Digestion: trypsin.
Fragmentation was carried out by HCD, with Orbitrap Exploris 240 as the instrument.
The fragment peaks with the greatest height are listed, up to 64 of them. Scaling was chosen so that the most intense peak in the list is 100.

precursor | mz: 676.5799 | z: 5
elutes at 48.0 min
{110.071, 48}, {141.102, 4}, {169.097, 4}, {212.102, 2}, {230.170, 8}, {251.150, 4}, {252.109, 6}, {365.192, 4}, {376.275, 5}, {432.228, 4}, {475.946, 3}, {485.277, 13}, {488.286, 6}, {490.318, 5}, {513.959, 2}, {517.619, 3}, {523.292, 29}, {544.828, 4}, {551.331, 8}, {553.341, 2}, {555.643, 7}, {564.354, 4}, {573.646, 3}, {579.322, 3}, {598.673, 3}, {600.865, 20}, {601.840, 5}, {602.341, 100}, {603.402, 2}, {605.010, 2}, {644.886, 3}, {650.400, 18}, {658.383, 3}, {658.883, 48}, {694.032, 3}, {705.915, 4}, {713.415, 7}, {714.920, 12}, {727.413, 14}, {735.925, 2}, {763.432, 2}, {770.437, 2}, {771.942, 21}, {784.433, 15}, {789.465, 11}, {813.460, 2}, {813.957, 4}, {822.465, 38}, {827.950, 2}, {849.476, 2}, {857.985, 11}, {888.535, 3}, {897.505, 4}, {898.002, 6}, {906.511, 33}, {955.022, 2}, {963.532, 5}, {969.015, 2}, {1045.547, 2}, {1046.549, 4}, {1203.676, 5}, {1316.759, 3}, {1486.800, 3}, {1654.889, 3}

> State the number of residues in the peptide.
Its length is 24 residues.

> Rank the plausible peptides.
* [TMT6plex]-SDK[TMT6plex]WIDIHNPATNEVVGRVPQSTK[TMT6plex]: very high

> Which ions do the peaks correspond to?
imm(H) at 110.071; int PA-28 at 141.102; int PA at 169.097; int NP at 212.102; tag ion at 230.170; int IH at 251.150; int HN at 252.109; int IHN at 365.192; y1 at 376.275; b2 at 432.228; b8(3+) at 485.277; b4(2+) at 488.286; b9(3+) at 523.292; b5(2+) at 544.828; y8(2+) at 551.331; b10(3+) at 555.643; y3 at 564.354; b11(3+) at 579.322; y9(2+) at 600.865; b6(2+) at 602.341; y10(2+) at 650.400; b7(2+) at 658.883; b14(3+) at 694.032; y11-18(2+) at 705.915; y11(2+) at 714.920; b8(2+) at 727.413; y12-17(2+) at 763.432; y12(2+) at 771.942; b9(2+) at 784.433; y5 at 789.465; y13-18(2+) at 813.460; y13-17(2+) at 813.957; y13(2+) at 822.465; y14-17(2+) at 849.476; y14(2+) at 857.985; y6 at 888.535; y15-18(2+) at 897.505; y15-17(2+) at 898.002; y15(2+) at 906.511; y16-17(2+) at 955.022; y16(2+) at 963.532; b6 at 1203.676; b7 at 1316.759

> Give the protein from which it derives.
Methylmalonate-semialdehyde/malonate-semialdehyde dehydrogenase [acylating], mitochondrial (Aldh6a1, Q9EQ20), residues 53 to 76.

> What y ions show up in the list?
y1, y3, y5, y6, y8, y9, y10, y11, y12, y13, y14, y15 and y16.